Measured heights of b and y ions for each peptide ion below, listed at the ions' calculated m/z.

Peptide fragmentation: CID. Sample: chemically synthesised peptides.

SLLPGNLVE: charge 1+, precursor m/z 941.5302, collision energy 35
582.32 20 b6
628.33 999 y6
695.41 110 b7
741.41 170 y7
794.48 190 b8

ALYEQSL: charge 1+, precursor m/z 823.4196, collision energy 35
347.19 120 y3
348.19 90 b3
476.24 90 y4
477.23 230 b4
605.29 719 b5
639.30 320 y5
692.33 999 b6

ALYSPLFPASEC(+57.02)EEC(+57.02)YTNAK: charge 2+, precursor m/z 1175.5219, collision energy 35
433.24 20 y4
435.22 20 b4
532.28 10 b5
596.30 20 y5
645.36 50 b6
652.25 20 y10²⁺
756.33 40 y6
779.81 30 y13²⁺
792.43 230 b7
853.35 50 y14²⁺
885.38 40 y7
958.41 490 y16²⁺
960.52 40 b9
1001.93 220 y17²⁺
1014.42 20 y8
1047.55 30 b10
1083.46 70 y18²⁺
1140.00 30 y19²⁺
1303.49 40 y10
1390.52 80 y11
1461.56 20 y12
1558.61 999 y13
1594.71 10 b14
1705.68 160 y14
1915.82 60 y16
1917.80 40 b16

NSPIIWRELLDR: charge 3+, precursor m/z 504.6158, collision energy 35
175.12 10 y1
202.08 90 b2
401.23 20 y6²⁺
403.23 20 y3
494.27 100 y7²⁺
498.77 380 b8²⁺
550.81 60 y8²⁺
607.36 80 y9²⁺
645.36 10 y5
655.88 999 y10²⁺
699.40 30 y11²⁺